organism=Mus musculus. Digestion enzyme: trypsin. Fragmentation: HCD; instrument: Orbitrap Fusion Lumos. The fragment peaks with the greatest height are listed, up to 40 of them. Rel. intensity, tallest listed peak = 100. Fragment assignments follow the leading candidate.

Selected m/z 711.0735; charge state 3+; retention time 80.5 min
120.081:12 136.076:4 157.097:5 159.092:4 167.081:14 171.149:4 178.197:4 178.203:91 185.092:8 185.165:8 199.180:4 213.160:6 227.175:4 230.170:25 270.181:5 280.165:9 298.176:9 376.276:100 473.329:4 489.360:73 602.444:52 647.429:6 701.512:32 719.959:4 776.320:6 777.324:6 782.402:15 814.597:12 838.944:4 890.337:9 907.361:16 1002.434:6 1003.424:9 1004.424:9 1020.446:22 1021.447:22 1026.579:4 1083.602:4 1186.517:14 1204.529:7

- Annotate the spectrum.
  - 120.081: immonium F
- 157.097: internal PS-CO
- 167.081: internal PS-H2O
- 185.092: internal PS
- 185.165: internal LV-CO
- 199.180: internal IL-CO
- 213.160: internal LV
- 227.175: internal IL
- 230.170: tag ion
- 280.165: internal LPS-H2O
- 298.176: internal LPS
- 376.276: y1
- 489.360: y2
- 602.444: y3
- 701.512: y4
- 776.320: b7
- 777.324: b7 isotope
- 814.597: y5
- 890.337: b8-NH3
- 907.361: b8
- 1002.434: b9-H2O
- 1003.424: b9-NH3
- 1004.424: b9-NH3 isotope
- 1020.446: b9
- 1021.447: b9 isotope
- 1186.517: b11-H2O
- 1204.529: b11

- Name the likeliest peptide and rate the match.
  FGAQNEEMLPSILVLLK[TMT6plex], probability 0.99

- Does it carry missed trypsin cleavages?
  None.